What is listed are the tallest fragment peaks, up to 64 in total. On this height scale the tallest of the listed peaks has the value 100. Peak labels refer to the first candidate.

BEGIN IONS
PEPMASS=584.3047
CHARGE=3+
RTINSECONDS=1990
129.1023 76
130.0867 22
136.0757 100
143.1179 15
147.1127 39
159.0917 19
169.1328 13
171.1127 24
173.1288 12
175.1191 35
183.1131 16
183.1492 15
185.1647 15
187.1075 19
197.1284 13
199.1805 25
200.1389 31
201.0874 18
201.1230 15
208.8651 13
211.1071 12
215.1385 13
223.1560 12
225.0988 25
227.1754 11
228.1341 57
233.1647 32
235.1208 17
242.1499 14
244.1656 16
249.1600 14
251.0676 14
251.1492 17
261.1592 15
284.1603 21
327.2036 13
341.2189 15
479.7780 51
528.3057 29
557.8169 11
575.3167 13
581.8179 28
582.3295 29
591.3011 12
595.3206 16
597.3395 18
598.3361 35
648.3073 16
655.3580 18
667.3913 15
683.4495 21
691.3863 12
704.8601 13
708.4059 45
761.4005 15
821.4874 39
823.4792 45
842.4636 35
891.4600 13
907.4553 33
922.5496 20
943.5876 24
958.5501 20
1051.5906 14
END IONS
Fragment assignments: 143.12 = a2+ | 171.11 = b2+ | 175.12 = y1+ | 242.15 = b3+ | 581.82 = y10-H2O++ | 667.39 = y5+ | 823.48 = y7+ | 922.55 = y8+ | 1051.59 = y9+
Call: IGAEEAEEVGVEHLLR - 90%
Intensity explained: 14% | Precursor neutral mass: 1749.892 Da

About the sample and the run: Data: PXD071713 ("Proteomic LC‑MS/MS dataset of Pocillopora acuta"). Sample from Pocillopora acuta. The proteins were cleaved with trypsin. The fragmentation method was HCD, and the measurements were made on Q Exactive HF.